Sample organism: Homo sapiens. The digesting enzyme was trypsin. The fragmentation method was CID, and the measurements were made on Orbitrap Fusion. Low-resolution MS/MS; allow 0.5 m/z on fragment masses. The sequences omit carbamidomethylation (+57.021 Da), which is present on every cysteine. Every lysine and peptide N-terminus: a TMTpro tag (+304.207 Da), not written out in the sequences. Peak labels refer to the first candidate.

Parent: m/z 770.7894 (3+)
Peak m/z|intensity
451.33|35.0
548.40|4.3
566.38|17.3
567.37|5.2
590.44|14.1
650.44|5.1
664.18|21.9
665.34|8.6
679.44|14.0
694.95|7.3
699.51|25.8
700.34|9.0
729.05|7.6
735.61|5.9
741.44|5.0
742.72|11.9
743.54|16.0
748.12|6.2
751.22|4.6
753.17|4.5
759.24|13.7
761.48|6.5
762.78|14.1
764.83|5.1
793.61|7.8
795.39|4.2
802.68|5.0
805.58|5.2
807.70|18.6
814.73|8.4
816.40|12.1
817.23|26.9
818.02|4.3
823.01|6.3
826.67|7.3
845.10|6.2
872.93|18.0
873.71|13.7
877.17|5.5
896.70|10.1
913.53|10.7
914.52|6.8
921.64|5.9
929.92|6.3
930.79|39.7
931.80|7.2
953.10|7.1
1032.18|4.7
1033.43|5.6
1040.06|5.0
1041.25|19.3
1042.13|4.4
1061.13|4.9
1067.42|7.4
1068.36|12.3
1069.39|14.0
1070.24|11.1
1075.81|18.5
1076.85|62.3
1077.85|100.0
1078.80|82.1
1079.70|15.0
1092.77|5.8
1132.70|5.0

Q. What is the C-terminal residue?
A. Lysine (K)

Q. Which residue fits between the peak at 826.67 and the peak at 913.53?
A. With a residue mass of 87.03, serine (S) matches the gap of 86.86.

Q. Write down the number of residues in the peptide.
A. 12 amino acid residues.

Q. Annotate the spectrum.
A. y1 at 451.33 | y2-H2O at 548.40 | y2 or y7²⁺ at 566.38 | b5²⁺ at 590.44 | b6²⁺ at 664.18 | y3 at 679.44 | b7²⁺ at 699.51 | b9-H2O²⁺ at 807.70 | b9²⁺ at 816.40 | y4 at 826.67 | b10²⁺ at 872.93 | y10²⁺ at 896.70 | y5 at 913.53 | y5 isotope at 914.52 | b11²⁺ at 930.79 | y11²⁺ at 953.10

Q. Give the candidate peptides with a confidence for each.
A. TLNNKFASFIDK
ID confidence: 99%

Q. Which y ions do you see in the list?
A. y1, y3, y4, y5, y10 and y11.

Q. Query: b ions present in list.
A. b5, b6, b7, b9, b10 and b11.